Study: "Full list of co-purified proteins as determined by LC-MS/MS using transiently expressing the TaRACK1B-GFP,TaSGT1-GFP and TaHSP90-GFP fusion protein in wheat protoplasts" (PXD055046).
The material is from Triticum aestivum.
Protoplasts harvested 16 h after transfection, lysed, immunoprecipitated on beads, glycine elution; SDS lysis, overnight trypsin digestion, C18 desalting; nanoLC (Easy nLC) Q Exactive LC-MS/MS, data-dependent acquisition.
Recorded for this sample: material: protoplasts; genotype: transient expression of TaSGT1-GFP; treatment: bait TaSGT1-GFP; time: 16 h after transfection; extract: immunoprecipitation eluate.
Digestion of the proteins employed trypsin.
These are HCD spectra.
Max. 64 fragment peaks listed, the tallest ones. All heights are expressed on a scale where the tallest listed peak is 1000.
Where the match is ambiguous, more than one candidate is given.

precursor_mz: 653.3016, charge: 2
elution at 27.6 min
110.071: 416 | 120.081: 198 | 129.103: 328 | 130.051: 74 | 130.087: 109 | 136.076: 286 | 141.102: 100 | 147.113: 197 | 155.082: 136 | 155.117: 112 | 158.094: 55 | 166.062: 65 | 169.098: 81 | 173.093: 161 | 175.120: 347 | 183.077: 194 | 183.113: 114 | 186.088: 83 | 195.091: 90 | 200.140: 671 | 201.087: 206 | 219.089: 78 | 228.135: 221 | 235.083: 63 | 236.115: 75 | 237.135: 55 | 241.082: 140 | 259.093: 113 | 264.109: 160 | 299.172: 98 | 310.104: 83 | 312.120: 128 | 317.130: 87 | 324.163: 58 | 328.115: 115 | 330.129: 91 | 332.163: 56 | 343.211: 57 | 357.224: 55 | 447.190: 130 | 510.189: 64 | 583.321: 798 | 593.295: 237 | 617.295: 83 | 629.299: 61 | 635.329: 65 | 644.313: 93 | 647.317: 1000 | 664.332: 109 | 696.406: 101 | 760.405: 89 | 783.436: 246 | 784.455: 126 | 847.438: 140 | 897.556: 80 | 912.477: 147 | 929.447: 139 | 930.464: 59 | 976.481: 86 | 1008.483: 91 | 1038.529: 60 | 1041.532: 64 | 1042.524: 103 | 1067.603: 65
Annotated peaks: 175.12 y1, 647.32 y5, 324.16 y5++, 760.41 y6, 847.44 y7, 976.48 y8, 201.09 b2, 330.13 b3, 158.09 y1-NH3, 357.22 y3-CH4SO, 583.32 y5-CH4SO, 629.30 y5-H2O, 696.41 y6-CH4SO, 783.44 y7-CH4SO, 912.48 y8-CH4SO, 183.08 b2-H2O, 312.12 b3-H2O, 173.09 a2
Call: EAEESIPEVM(ox)R
Match confidence: confident, 99%
Close rivals: none in contention
Formula: C53H88N14O22S
Precursor error: -2.4 ppm
Intensity explained: 40%
Bonds covered: 6 of 10
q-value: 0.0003
Residues whose order the peaks leave open: E1-A2, P7-M10